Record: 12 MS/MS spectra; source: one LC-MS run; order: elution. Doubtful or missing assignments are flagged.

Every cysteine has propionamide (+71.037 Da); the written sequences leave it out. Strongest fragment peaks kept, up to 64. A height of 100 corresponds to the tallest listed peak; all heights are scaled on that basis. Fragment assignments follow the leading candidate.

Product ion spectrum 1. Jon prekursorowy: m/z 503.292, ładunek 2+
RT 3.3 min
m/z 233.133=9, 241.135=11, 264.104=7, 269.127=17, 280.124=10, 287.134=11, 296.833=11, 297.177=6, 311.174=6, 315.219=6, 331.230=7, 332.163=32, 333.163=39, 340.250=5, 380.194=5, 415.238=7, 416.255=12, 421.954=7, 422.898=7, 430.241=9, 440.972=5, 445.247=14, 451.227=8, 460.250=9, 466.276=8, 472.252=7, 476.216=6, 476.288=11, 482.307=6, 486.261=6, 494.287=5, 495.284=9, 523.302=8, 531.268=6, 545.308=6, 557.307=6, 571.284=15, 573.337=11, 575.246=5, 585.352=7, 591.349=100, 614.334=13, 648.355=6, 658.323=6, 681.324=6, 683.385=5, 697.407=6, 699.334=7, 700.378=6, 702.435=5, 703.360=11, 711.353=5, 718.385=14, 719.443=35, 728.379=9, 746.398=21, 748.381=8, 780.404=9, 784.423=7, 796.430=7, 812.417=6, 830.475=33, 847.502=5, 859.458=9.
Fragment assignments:
* 269.127 = b3-H2O+
* 287.134 = b3+
* 331.230 = y3+
* 332.163 = internal-PYA
* 415.238 = b4+
* 430.241 = b8++
* 445.247 = internal-PYAL
* 476.288 = y4-H2O+
* 494.287 = p-H2O++
* 591.349 = y5+
* 658.323 = b6-NH3+
* 718.385 = a7+
* 719.443 = y6+
* 728.379 = b7-H2O+
* 746.398 = b7+
* 830.475 = y7-NH3+
* 847.502 = y7+
* 859.458 = b8+
Call: GTQKPYALK
Conf.: 0.99
Lower-ranked matches: none in contention
Explained intensity: 48%
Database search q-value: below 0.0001

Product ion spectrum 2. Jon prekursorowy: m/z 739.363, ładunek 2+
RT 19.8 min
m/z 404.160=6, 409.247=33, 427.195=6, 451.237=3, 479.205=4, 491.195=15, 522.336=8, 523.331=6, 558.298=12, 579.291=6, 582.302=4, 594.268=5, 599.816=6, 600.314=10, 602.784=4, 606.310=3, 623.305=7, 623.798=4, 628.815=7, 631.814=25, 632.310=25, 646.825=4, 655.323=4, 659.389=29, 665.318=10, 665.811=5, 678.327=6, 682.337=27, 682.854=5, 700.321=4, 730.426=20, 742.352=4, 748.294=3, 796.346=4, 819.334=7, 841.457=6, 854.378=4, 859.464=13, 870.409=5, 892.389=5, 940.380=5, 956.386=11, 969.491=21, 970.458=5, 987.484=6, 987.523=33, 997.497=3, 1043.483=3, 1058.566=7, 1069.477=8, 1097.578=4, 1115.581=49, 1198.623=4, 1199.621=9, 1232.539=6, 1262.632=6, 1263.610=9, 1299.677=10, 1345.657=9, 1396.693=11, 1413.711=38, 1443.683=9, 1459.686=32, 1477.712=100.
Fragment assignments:
* 404.160 = internal-M(ox)GAQ
* 409.247 = y3+
* 427.195 = b5-CH4SO+
* 491.195 = b5+
* 522.336 = y4+
* 558.298 = y10++
* 599.816 = y11-CH4SO++
* 623.305 = y11-NH3++
* 631.814 = y11++
* 632.310 = y11++ isotope
* 659.389 = y5+
* 682.337 = y12++
* 730.426 = y6+
* 748.294 = b7+
* 819.334 = b8+
* 841.457 = y7-H2O+
* 859.464 = y7+
* 892.389 = b9-CH4SO+
* 956.386 = b9+
* 987.523 = y8+
* 1058.566 = y9+
* 1069.477 = b10+
* 1097.578 = y10-H2O+
* 1115.581 = y10+
* 1198.623 = y11-CH4SO+
* 1232.539 = b11+
* 1262.632 = y11+
* 1299.677 = y12-CH4SO+
* 1345.657 = y12-H2O+
* 1477.712 = p+
Call: NTM(ox)GAQEAHIYVK
Conf.: 0.99
Lower-ranked matches: none in contention
Explained intensity: 65%
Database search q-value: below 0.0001

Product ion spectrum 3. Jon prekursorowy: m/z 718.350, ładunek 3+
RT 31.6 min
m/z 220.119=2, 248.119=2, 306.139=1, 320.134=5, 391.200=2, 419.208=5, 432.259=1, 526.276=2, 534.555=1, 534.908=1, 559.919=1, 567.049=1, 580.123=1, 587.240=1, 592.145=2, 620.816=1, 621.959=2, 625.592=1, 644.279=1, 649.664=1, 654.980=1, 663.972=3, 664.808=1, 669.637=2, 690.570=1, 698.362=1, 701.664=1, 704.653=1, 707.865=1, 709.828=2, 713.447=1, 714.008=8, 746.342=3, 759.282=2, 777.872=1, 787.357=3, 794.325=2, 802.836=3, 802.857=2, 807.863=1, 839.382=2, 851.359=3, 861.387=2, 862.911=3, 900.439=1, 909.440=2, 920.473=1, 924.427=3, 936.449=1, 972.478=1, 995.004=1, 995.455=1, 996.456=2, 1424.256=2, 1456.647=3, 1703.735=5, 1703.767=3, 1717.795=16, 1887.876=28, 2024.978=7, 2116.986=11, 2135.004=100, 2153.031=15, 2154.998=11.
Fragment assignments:
* 320.134 = b3-NH3+
* 391.200 = internal-INY
* 419.208 = b4-NH3+
* 432.259 = y3+
* 698.362 = y5+
* 802.857 = y12++
* 861.387 = b14++
* 924.427 = b8-NH3+
* 995.455 = b16-NH3++
* 1703.767 = b14-H2O+
* 1717.795 = y13+
* 1887.876 = y15+
* 2024.978 = y16+
Call: QHAVINYDQDRDEHWVK
Conf.: 0.90
Lower-ranked matches: none in contention
Explained intensity: 25%
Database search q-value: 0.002

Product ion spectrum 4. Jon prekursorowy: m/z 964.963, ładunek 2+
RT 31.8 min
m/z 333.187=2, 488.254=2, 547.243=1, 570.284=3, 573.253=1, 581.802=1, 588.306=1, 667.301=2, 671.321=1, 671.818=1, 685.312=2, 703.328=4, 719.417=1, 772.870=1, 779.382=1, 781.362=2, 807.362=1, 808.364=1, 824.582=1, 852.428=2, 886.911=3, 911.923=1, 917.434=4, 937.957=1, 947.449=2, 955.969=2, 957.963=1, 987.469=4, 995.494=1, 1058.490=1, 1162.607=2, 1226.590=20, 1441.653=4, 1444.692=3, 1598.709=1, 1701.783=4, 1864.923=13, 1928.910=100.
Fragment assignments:
* 333.187 = y3+
* 570.284 = b7-H2O+
* 588.306 = b7+
* 671.321 = y13++
* 671.818 = y13++ isotope
* 685.312 = b8-H2O+
* 703.328 = b8+
* 779.382 = y7+
* 807.362 = y16-NH3++
* 852.428 = y8-CH4SO+
* 886.911 = y18++
* 955.969 = p-H2O++
* 987.469 = y9+
* 995.494 = b12-H2O+
* 1058.490 = y10+
* 1226.590 = y12+
* 1701.783 = y17+
* 1928.910 = p+
Call: GVAASTTDPAAAHAM(ox)LDSAR
Conf.: 0.90
Lower-ranked matches: none in contention
Explained intensity: 77%
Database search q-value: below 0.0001

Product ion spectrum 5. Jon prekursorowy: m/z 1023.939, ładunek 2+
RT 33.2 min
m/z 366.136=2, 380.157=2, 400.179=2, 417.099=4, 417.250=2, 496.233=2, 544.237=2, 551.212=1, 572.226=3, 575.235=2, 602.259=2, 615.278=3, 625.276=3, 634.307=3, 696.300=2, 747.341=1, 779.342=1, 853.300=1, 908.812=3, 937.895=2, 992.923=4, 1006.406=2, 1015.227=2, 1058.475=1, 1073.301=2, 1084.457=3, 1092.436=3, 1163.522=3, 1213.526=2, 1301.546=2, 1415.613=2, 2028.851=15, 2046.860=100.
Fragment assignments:
* 400.179 = b5-H2O+
* 496.233 = y3+
* 544.237 = b7-H2O+
* 615.278 = b8-H2O+
* 625.276 = y4+
* 696.300 = y5+
* 747.341 = b9+
* 937.895 = y18++
* 1084.457 = y9+
* 1092.436 = b12+
* 1213.526 = y10+
* 2046.860 = p+
Call: ATGTSSGANSEESTAAEFCR
Conf.: 0.90
Lower-ranked matches: none in contention
Explained intensity: 68%
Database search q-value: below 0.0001

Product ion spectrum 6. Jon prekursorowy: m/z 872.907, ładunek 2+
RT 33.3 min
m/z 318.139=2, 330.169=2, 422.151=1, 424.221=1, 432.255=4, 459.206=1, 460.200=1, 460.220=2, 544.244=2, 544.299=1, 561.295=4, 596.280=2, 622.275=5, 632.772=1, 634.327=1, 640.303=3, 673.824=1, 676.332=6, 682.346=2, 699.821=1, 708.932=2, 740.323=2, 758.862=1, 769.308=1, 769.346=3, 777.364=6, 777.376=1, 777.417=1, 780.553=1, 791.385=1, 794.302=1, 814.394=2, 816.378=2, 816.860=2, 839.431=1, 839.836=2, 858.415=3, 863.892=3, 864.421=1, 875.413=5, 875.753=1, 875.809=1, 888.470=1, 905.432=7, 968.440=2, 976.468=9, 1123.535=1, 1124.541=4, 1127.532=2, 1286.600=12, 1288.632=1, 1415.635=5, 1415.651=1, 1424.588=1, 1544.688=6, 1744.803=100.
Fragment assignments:
* 330.169 = b3+
* 432.255 = y3+
* 459.206 = b4+
* 561.295 = y4+
* 622.275 = b5+
* 676.332 = y5+
* 699.821 = y11-NH3++
* 769.346 = b6+
* 777.376 = y6+
* 816.378 = y13++
* 863.892 = p-H2O++
* 905.432 = y7+
* 968.440 = b8+
* 976.468 = y8+
* 1123.535 = y9+
* 1286.600 = y10+
* 1415.651 = y11+
* 1424.588 = b12-H2O+
* 1544.688 = y12+
* 1744.803 = p+
Call: ISEEYFAQTDEEKR
Conf.: 0.99
Lower-ranked matches: none in contention
Explained intensity: 71%
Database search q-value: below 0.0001

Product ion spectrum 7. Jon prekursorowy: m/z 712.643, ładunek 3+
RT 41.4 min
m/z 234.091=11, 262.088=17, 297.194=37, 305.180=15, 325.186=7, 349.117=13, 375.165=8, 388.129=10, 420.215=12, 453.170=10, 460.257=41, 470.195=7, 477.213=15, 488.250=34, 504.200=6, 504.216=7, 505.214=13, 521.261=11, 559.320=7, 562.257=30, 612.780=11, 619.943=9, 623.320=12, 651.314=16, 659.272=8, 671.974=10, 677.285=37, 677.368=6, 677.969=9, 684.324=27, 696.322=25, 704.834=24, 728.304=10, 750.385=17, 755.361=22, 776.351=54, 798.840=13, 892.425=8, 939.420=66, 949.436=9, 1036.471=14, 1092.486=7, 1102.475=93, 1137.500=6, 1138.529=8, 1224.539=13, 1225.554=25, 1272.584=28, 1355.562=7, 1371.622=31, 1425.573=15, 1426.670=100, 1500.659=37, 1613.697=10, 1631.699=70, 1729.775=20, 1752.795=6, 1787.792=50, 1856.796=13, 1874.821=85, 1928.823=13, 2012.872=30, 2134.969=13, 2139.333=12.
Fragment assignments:
* 234.091 = a2+
* 262.088 = b2+
* 305.180 = y3+
* 349.117 = b3+
* 388.129 = b4-H2O+
* 420.215 = y4+
* 477.213 = a5+
* 505.214 = b5+
* 521.261 = y5+
* 612.780 = y12++
* 684.324 = y6+
* 755.361 = y7+
* 892.425 = y8+
* 949.436 = y9+
* 1036.471 = y10+
* 1137.500 = y11+
* 1224.539 = y12+
* 1371.622 = y13+
* 1500.659 = y14+
* 1613.697 = y15-H2O+
* 1631.699 = y15+
* 1787.792 = y17+
* 1856.796 = y18-H2O+
* 1874.821 = y18+
Call: SCSGVMEFSTSGHAYTDTGK
Conf.: 0.99
Lower-ranked matches: none in contention
Explained intensity: 37%
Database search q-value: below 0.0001

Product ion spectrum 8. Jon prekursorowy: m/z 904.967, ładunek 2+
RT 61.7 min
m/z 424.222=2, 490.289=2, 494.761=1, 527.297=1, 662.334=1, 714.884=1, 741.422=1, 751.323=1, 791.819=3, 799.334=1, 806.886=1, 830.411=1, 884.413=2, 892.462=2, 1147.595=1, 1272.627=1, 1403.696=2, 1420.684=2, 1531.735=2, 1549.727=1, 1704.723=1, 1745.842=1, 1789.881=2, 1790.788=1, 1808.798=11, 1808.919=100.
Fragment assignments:
* 490.289 = y4+
* 527.297 = b4+
* 662.334 = y6+
* 741.422 = b6+
* 1147.595 = b9+
* 1420.684 = b12+
* 1531.735 = b13-H2O+
* 1549.727 = b13+
* 1808.919 = p+
Call: REIQTLMQFGDTEIK
Conf.: 0.90
Lower-ranked matches: none in contention
Explained intensity: 76%
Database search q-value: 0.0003

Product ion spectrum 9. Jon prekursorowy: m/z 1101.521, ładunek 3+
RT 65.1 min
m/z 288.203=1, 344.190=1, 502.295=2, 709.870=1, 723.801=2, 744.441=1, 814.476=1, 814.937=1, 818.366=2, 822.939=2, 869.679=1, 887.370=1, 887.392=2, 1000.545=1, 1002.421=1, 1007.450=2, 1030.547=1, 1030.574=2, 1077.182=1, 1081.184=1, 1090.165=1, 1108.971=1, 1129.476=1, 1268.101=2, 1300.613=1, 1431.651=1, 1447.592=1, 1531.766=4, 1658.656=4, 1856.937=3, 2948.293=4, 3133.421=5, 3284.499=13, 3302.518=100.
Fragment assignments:
* 288.203 = y2+
* 502.295 = y4+
* 723.801 = b13++
* 814.476 = y7+
* 818.366 = b8+
* 822.939 = y16++
* 1007.450 = b19++
* 1030.547 = y9+
* 1531.766 = y15+
* 1658.656 = b15+
* 1856.937 = y18+
* 2948.293 = y27+
* 3302.518 = p+
Call: AVLASM(ox)DNENM(ox)HTPDIGGQGTTSEAIQDVIR
Conf.: 0.90
Lower-ranked matches: none in contention
Explained intensity: 75%
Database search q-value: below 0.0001

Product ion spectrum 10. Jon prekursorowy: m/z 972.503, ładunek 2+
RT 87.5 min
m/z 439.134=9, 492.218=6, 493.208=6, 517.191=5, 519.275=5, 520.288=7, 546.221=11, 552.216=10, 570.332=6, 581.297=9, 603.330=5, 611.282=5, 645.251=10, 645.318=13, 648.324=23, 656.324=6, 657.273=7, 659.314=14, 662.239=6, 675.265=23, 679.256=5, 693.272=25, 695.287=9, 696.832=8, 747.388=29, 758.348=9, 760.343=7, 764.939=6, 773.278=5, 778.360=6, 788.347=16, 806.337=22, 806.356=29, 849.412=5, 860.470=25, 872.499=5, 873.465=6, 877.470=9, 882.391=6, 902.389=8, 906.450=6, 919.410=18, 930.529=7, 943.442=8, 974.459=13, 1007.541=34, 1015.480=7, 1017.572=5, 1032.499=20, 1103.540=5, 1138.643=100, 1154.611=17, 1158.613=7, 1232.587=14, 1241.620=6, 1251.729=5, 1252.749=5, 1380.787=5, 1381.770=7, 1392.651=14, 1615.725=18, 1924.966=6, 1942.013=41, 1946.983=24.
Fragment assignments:
* 546.221 = b5-H2O+
* 645.318 = y6+
* 675.265 = b6-H2O+
* 693.272 = b6+
* 778.360 = a7+
* 788.347 = b7-H2O+
* 806.356 = b7+
* 1138.643 = y11+
* 1251.729 = y12+
Call: EEASFELPGLLIQGSPEK
Conf.: 0.60
Lower-ranked matches: another sequence or form (0.40)

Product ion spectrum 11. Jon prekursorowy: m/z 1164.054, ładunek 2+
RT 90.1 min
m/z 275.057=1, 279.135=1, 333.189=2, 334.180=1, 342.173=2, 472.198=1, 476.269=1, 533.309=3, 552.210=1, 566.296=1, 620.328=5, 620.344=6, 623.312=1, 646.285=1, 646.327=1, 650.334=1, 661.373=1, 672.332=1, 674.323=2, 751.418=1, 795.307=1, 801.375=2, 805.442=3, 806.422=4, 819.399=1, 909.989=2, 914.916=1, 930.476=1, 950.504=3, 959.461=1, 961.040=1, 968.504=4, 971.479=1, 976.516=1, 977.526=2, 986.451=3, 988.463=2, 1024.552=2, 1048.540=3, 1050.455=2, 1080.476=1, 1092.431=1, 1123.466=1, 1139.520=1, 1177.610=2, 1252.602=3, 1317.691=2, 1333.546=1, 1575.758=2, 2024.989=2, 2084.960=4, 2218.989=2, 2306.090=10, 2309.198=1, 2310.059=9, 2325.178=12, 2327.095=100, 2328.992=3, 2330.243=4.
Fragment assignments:
* 333.189 = y3+
* 533.309 = y5+
* 620.344 = y6+
* 646.327 = a6+
* 674.323 = b6+
* 806.422 = y7+
* 976.516 = y9+
* 977.526 = y9+ isotope
* 986.451 = y18++
* 1050.455 = b9+
* 2084.960 = y19+
* 2327.095 = p+
Call: LELSGCNDFTEAGLWSSLSAR
Conf.: 0.90
Lower-ranked matches: none in contention
Explained intensity: 55%
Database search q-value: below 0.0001

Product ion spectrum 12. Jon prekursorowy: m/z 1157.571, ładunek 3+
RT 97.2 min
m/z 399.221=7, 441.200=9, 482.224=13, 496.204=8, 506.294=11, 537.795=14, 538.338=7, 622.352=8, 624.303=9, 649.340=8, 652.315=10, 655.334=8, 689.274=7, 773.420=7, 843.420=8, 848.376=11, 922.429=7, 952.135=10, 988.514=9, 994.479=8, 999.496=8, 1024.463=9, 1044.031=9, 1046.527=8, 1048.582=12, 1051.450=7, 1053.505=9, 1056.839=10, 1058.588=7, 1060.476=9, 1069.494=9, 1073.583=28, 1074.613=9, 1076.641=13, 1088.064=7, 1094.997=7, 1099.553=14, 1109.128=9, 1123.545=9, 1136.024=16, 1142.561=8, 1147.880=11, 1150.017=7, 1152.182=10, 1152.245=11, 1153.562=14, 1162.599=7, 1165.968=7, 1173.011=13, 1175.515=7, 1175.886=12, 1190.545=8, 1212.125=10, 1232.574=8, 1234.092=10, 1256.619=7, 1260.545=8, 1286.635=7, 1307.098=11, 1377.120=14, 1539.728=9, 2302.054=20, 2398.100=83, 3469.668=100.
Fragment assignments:
* 506.294 = y4+
* 649.340 = b5+
* 843.420 = b7-H2O+
* 922.429 = b16-NH3++
* 1073.583 = b9+
* 1150.017 = b20++
* 1190.545 = b21-H2O++
* 1539.728 = y27-NH3++
* 2398.100 = b21+
Call: LVYVCDPVLGDKWDGEGSMYVPEDLLPVYK
Conf.: 0.60
Lower-ranked matches: another sequence or form (0.40)

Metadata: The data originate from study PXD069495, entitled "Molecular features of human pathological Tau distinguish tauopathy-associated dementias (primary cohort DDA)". Source species: Homo sapiens. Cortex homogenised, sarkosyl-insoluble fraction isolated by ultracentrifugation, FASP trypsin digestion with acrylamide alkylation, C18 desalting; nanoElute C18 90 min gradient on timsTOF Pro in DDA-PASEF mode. Sample details: material: cerebral cortex; clinical group: chronic traumatic encephalopathy; extract: sarkosyl-insoluble fraction. enzyme=trypsin. Instrument: timsTOF Pro.